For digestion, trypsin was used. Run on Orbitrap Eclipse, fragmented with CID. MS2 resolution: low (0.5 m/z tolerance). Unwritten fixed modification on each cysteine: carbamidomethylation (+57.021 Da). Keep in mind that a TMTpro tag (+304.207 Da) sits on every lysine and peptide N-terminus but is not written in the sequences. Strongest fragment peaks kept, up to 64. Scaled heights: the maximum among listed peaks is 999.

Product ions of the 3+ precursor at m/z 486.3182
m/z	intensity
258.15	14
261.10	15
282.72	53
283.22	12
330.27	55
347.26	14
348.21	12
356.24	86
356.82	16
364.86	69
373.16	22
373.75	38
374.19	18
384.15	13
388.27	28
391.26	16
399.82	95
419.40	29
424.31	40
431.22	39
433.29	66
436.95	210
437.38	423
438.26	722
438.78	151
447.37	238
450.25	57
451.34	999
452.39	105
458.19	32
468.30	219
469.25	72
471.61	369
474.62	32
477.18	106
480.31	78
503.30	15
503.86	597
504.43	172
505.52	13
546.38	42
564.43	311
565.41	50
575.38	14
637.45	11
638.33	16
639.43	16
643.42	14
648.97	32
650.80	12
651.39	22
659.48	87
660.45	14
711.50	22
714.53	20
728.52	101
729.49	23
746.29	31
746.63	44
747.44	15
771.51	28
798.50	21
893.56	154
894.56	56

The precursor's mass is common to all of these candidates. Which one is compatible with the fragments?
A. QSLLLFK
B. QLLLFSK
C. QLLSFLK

Answer: C
Matched b and y ions by option: 6 for A, 6 for B and 12 for C.

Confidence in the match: very strong, 99%
Explained peaks: y(1)+ (451.34) | y(2)+ (564.43) | y(2)++ (282.72) | y(3)+ (711.50) | y(3)++ (356.24) | y(4)+ (798.50) | y(4)++ (399.82) | b(3)+ (659.48) | b(4)+ (746.63) | b(4)++ (373.75) | b(5)+ (893.56) | b(6)++ (503.86) | b(4)-H2O+ (728.52) | b(4)-H2O++ (364.86) | b(5)-H2O++ (438.26) | b(5)++ or y(5)-H2O++ (447.37) | y(1)+ isotope (452.39) | y(2)+ isotope (565.41) | b(3)+ isotope (660.45) | b(4)+ isotope (747.44)